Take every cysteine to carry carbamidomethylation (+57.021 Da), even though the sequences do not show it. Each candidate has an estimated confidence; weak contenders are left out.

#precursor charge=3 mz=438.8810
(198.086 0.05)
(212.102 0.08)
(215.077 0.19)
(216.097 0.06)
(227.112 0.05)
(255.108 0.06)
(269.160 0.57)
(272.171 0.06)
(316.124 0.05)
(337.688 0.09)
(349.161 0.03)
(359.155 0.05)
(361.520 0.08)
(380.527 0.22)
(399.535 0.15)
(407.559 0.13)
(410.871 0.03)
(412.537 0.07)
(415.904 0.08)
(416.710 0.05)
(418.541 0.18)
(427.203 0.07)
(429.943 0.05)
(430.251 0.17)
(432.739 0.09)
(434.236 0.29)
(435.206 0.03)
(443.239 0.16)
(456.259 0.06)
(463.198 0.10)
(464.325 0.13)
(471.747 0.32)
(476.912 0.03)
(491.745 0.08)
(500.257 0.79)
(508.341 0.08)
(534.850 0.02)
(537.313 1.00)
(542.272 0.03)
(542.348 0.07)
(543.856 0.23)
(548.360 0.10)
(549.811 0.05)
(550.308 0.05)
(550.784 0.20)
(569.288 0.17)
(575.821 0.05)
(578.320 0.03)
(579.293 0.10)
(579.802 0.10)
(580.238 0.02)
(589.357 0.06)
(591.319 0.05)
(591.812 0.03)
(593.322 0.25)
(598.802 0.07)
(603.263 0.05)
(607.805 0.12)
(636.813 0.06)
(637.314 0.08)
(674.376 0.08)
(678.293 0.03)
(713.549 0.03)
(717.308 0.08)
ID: [Carbamyl]-GGGTGGPNHPPAPR
Confidence: near certain, 99%
Molecular formula: C54H83N21O18
Monoisotopic mass: 1313.6225 Da
Mass error: -1.0 ppm
Matched intensity: 52%
Bond coverage: 9 of 13
Protein's organism: Homo sapiens
Measured neutral mass: 1313.621 Da
Explained peaks:
(198.086 0.05) <internal GGT-H2O>
(212.102 0.08) <internal PN>
(215.077 0.19) <b3>
(216.097 0.06) <internal GGT>
(227.112 0.05) <none>
(255.108 0.06) <none>
(269.160 0.57) <y5++>
(272.171 0.06) <y2>
(316.124 0.05) <b4>
(337.688 0.09) <y6++>
(349.161 0.03) <internal PNH>
(359.155 0.05) <none>
(361.520 0.08) <none>
(380.527 0.22) <none>
(399.535 0.15) <none>
(407.559 0.13) <none>
(410.871 0.03) <none>
(412.537 0.07) <none>
(415.904 0.08) <none>
(416.710 0.05) <none>
(418.541 0.18) <none>
(427.203 0.07) <none>
(429.943 0.05) <none>
(430.251 0.17) <none>
(432.739 0.09) <none>
(434.236 0.29) <none>
(435.206 0.03) <none>
(443.239 0.16) <y8++>
(456.259 0.06) <none>
(463.198 0.10) <none>
(464.325 0.13) <none>
(471.747 0.32) <y9++>
(476.912 0.03) <none>
(491.745 0.08) <y10-NH3++>
(500.257 0.79) <y10++>
(508.341 0.08) <none>
(534.850 0.02) <none>
(537.313 1.00) <y5>
(542.272 0.03) <y11-NH3++>
(542.348 0.07) <none>
(543.856 0.23) <none>
(548.360 0.10) <none>
(549.811 0.05) <none>
(550.308 0.05) <none>
(550.784 0.20) <y11++>
(569.288 0.17) <none>
(575.821 0.05) <none>
(578.320 0.03) <none>
(579.293 0.10) <y12++>
(579.802 0.10) <none>
(580.238 0.02) <none>
(589.357 0.06) <none>
(591.319 0.05) <none>
(591.812 0.03) <none>
(593.322 0.25) <none>
(598.802 0.07) <y13-H2O++>
(603.263 0.05) <none>
(607.805 0.12) <y13++>
(636.813 0.06) <none>
(637.314 0.08) <none>
(674.376 0.08) <y6>
(678.293 0.03) <none>
(713.549 0.03) <none>
(717.308 0.08) <none>

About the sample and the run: Taxon: Homo sapiens. The sample was digested using trypsin. Fragmentation = HCD.